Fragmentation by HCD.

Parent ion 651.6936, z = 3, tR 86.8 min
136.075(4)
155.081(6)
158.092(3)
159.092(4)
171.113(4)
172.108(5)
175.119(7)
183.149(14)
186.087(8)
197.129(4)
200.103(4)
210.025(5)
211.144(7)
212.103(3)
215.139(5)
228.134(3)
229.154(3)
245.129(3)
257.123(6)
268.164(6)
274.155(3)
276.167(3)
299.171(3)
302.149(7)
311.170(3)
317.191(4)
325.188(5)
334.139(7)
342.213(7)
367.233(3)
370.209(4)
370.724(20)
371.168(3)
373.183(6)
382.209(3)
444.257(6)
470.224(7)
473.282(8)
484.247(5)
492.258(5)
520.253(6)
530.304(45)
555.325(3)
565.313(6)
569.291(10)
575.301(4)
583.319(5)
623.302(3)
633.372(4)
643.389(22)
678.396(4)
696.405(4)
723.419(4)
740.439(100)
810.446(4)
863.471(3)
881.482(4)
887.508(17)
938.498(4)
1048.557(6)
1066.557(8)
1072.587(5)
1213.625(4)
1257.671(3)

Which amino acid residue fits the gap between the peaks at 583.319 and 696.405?
The distance between the peaks is 113.086, which fits the residue mass of leucine or isoleucine (L/I), 113.084.

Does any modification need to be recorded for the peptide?
No modifications to list.

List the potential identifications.
GAAGLGGVLGGAGQFPLGGVAAR, 99%

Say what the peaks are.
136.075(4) unknown
155.081(6) unknown
158.092(3) y1-NH3
159.092(4) unknown
171.113(4) GL internal
172.108(5) a3
175.119(7) y1
183.149(14) PL-CO internal
186.087(8) GQ internal
197.129(4) unknown
200.103(4) b3
210.025(5) unknown
211.144(7) PL internal
212.103(3) unknown
215.139(5) unknown
228.134(3) GLG internal
229.154(3) unknown
245.129(3) FP internal
257.123(6) b4
268.164(6) PLG internal
274.155(3) unknown
276.167(3) unknown
299.171(3) AGLG internal
302.149(7) unknown
311.170(3) unknown
317.191(4) y3
325.188(5) PLGG internal
334.139(7) unknown
342.213(7) a5
367.233(3) unknown
370.209(4) b5
370.724(20) y8++
371.168(3) unknown
373.183(6) QFP internal
382.209(3) unknown
444.257(6) y9++
470.224(7) unknown
473.282(8) y5
484.247(5) b7
492.258(5) unknown
520.253(6) unknown
530.304(45) y6
555.325(3) a8
565.313(6) b8-H2O
569.291(10) unknown
575.301(4) unknown
583.319(5) b8
623.302(3) unknown
633.372(4) unknown
643.389(22) y7
678.396(4) b9-H2O
696.405(4) b9
723.419(4) y8-NH3
740.439(100) y8
810.446(4) b11
863.471(3) b12-H2O
881.482(4) b12
887.508(17) y9
938.498(4) b13
1048.557(6) b14-H2O
1066.557(8) b14
1072.587(5) y11
1213.625(4) b15
1257.671(3) y14

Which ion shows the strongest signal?
m/z 740.439 corresponds to y8, i.e. the last 8 residues (PLGGVAAR), charge 1+.